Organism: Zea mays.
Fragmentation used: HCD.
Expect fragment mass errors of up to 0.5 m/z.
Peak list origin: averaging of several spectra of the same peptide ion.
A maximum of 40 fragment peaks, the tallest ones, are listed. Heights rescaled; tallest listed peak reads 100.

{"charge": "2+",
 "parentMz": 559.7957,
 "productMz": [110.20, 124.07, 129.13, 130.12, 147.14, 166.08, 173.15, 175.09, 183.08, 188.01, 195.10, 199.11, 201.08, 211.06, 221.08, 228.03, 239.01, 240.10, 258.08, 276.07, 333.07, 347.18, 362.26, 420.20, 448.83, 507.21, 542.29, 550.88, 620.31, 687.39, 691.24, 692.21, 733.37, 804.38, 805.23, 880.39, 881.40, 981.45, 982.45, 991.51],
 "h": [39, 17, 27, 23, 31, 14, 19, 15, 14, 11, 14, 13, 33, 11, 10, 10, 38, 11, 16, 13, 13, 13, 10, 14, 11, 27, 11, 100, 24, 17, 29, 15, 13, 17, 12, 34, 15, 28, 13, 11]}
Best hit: HTFILSGSEK, probability 0.99
Modifications: none; Theoretical neutral mass: 1117.5768 Da; Explained intensity: 51%; Bonds covered: 8 of 9; Order not shown by the fragments: G7-S8
Annotation: precursor-H2O^2+ 550.88, b2 239.01, y8 880.39, y1 147.14, y9 981.45, y5 507.21, y1-H2O 129.13, y6 620.31, y2-H2O 258.08, y8 13C 881.40, y4 420.20, y2 276.07, y7 733.37, y9 13C 982.45, a2 211.06, b2-H2O 221.08